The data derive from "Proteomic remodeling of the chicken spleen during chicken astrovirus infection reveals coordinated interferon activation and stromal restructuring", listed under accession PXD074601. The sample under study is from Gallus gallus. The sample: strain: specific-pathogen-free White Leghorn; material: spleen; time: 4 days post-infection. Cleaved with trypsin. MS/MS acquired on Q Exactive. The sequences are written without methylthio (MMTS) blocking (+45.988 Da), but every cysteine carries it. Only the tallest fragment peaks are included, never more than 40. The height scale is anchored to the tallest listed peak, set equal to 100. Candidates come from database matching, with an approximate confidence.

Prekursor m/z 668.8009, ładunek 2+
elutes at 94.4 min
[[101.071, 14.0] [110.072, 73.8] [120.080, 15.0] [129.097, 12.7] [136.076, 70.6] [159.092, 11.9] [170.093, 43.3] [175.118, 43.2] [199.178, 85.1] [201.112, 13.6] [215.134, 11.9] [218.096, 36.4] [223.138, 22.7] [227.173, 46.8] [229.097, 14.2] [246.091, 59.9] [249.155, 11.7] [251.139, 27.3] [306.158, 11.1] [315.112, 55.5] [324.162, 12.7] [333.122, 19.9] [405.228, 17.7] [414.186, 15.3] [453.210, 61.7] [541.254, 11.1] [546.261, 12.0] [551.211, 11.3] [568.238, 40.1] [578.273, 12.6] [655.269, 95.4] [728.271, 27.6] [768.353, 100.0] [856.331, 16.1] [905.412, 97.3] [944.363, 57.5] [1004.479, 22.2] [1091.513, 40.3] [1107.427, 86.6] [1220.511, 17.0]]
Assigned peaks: y1 = 175.118; y4 = 568.238; y5 = 655.269; y6 = 768.353; y7 = 905.412; y7^2+ = 453.210; y8 = 1004.479; y9 = 1091.513; y9^2+ = 546.261; b2 = 246.091; b3 = 333.122; y4-NH3 = 551.211; b3-H2O = 315.112; a2 = 218.096; immonium H = 110.072; immonium F = 120.080
Best candidate: NMSVHLSPCFR - 0.99
Modified residues: only the fixed ones | Chemical formula: C56H89N17O15S3 | Monoisotopic mass: 1335.5886 Da | Precursor mass error: -1.0 ppm | Cleavages seen: 7 of 10 | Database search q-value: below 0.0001